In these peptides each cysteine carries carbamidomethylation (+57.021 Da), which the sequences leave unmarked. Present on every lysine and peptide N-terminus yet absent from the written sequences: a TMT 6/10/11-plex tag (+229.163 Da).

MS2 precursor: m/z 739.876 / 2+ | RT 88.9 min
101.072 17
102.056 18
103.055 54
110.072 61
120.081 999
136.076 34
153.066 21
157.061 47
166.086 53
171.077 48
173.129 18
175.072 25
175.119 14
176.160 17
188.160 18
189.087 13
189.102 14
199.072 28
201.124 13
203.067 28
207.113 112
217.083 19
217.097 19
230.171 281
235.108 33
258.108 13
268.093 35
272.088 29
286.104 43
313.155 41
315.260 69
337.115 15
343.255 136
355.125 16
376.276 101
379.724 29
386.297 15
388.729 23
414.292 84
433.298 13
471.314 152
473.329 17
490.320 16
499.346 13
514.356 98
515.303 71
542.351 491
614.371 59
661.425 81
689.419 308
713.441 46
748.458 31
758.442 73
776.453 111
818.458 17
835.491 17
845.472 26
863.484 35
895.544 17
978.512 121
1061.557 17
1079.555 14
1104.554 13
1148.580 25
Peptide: LAGAFSSDTSFF
P(correct): 0.99
Formula: C66[13C]4H100N13[15N]O21 | Monoisotopic mass: 1477.7292 Da | Intensity explained: 80% | Cleavages seen: 11 of 11 | Protein's organism: Mus musculus | Neutral mass: 1477.737 Da | Order not shown by the fragments: none
Peak annotations:
  120.081 immonium F
  157.061 internal SS-18
  166.086 y1
  171.077 internal TS-18
  175.072 internal SS
  189.087 internal TS
  199.072 internal DT-18
  203.067 internal SD
  207.113 internal FS-28
  217.083 internal DT
  217.097 internal FS-18
  230.171 intact tag
  235.108 internal FS
  313.155 y2
  315.260 a1
  343.255 b1
  386.297 a2
  414.292 b2
  471.314 b3
  514.356 a4
  542.351 b4
  661.425 a5
  689.419 b5
  748.458 a6
  758.442 b6-18
  776.453 b6
  835.491 a7
  845.472 b7-18
  863.484 b7
  978.512 b8
  1061.557 b9-18
  1079.555 b9
  1148.580 b10-18

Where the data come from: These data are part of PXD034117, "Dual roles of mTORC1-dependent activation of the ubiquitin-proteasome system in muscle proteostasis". In terms of species, the sample is from Mus musculus. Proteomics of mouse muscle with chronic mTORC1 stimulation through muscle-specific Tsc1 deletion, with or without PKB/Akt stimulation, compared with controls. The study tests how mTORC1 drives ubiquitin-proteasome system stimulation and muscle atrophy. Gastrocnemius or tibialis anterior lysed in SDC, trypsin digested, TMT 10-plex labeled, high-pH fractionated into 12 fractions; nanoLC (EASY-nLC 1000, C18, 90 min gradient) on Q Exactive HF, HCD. The sample: material: skeletal muscle. The digest was prepared with trypsin. Acquisition instrument: Q Exactive HF.